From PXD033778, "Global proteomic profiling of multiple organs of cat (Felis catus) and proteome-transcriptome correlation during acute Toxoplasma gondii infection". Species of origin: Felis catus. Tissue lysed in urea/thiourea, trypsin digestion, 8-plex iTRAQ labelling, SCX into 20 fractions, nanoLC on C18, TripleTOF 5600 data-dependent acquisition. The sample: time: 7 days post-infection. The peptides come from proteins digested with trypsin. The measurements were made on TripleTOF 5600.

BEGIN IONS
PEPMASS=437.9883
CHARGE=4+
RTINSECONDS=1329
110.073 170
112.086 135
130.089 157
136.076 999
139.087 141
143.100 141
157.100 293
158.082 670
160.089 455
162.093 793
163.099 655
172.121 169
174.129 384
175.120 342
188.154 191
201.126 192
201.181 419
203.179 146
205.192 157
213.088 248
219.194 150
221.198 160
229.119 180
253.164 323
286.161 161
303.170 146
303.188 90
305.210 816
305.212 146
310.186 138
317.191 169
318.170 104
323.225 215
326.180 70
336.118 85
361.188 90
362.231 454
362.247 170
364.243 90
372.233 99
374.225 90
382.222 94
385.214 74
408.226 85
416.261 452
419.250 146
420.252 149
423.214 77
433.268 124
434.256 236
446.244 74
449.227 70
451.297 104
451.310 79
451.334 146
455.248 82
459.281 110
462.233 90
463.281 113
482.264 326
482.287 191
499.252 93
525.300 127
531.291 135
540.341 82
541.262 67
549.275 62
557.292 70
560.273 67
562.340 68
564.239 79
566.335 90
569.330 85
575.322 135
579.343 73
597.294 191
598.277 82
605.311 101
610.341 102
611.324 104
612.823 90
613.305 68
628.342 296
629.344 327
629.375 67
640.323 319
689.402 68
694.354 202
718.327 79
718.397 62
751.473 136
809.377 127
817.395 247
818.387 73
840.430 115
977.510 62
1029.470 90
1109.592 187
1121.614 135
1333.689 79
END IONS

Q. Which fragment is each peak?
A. 175.120: y1 | 416.261: y3 | 531.291: y4 | 628.342: y5 | 840.430: y7 | 1109.592: y9 | 612.823: y10^2 | 694.354: y11^2 | 362.231: b1 | 525.300: b2 | 640.323: b3 | 1333.689: b9 | 610.341: y5-H2O | 611.324: y5-NH3 | 112.086: imm. R-NH3 | 136.076: imm. Y | 305.212: cleaved tag

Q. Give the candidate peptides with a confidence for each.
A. (+304.21)-GYDLRPDPDIQR [very strong]

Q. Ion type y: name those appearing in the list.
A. y1, y3, y4, y5, y7, y9, y10 and y11.

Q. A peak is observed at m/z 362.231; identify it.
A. Peak at m/z 362.231, assigned b1: the first residue (G), charge 1+.